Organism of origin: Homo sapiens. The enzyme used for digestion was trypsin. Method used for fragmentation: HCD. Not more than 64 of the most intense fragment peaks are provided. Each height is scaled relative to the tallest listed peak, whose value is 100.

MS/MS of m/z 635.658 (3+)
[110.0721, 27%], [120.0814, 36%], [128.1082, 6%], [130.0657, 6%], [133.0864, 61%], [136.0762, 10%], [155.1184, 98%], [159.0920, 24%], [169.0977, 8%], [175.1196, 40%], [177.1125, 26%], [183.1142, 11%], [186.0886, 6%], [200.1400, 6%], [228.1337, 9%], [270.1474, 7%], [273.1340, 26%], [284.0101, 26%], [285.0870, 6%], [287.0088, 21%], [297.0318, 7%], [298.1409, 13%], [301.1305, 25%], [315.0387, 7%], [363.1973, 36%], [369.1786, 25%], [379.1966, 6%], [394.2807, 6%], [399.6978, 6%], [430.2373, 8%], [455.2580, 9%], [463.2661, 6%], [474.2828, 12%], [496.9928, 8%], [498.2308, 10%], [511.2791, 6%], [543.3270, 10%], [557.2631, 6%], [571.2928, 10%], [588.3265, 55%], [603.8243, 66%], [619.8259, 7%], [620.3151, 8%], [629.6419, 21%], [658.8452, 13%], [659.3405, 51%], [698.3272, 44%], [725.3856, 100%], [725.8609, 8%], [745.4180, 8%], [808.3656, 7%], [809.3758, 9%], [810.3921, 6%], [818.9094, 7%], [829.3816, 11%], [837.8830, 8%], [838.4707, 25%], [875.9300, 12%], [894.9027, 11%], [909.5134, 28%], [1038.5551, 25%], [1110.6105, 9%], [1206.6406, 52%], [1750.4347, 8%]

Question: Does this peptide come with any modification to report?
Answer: Yes. On the peptide: acetylation on the N-terminus.

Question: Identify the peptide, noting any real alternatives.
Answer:
1. [Acetyl]-INWDQPAEAIHNWIR	very likely, 90%

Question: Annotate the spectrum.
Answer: 175.1196: y1; 474.2828: y3; 588.3265: y4; 725.3856: y5; 363.1973: y5++; 838.4707: y6; 909.5134: y7; 455.2580: y7++; 1038.5551: y8; 1206.6406: y10; 603.8243: y10++; 270.1474: b2; 809.3758: b13++; 658.8452: y11-H2O++; 659.3405: y11-NH3++; 128.1082: a1; 169.0977: int(PA); 273.1340: int(NW-CO); 298.1409: int(PAE); 301.1305: int(NW); 369.1786: int(PAEA); 110.0721: immonium H; 159.0920: immonium W

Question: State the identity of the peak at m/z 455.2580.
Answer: m/z 455.2580 is due to y7++, that is, the last 7 residues (AIHNWIR), charge 2+.

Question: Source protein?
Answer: Cytosolic 10-formyltetrahydrofolate dehydrogenase (ALDH1L1, O75891), residues 211 to 225.